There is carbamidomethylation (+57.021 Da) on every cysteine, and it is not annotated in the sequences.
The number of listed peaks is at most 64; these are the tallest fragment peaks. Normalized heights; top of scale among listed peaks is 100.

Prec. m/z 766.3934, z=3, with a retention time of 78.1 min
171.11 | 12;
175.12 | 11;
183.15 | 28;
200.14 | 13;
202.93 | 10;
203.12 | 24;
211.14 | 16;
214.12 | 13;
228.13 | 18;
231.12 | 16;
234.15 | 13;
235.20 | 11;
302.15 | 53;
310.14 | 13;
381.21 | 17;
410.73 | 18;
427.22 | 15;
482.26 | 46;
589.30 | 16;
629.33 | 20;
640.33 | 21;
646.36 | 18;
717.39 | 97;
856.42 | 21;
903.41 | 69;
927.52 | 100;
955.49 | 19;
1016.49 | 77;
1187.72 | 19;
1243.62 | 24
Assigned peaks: 234.15 is y2+ +SK; 381.21 is y3+ +F; 482.26 is y4+ +T; 629.33 is y5+ +F; 903.41 is y7+ +NC; 1016.49 is y8+ +L; 1243.62 is y10+ +NI; 231.12 is b2+ +MV; 302.15 is b3+ +A; 856.42 is b8+; 955.49 is b9+ +V; 203.12 is a2+; 171.11 is int VA; 200.14 is int VQ-CO; 214.12 is int VN; 228.13 is int VQ; 427.22 is int PTEV; 640.33 is int PTEVVN
Rank 1: MVAVQPTEVVNILNCFTFSK
Probability: 0.99
Other possibilities: n/a
Modifications: only the fixed ones
Formula: C103H165N25O30S2
Theoretical neutral mass: 2296.1596 Da
Mass error: -0.5 ppm
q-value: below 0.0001
Source protein: Proline and serine-rich protein 1 (PROSER1, Q86XN7)
Residues: 62-81
Observed mass: 2296.158 Da
Stretches of unproven order: M1-V2, V4-E8, N11-I12, N14-C15, S19-K20

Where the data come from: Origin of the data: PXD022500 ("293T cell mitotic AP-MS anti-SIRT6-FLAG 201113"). The material is from Homo sapiens. Experimental condition: strain: HEK293T; material: cells; treatment: paclitaxel (mitotic arrest); time: mitosis; medium: DMEM with 10% fetal bovine serum; extract: anti-FLAG immunoprecipitation, in-gel digest. The digestion used trypsin. Spectra were recorded on Q Exactive HF using HCD fragmentation.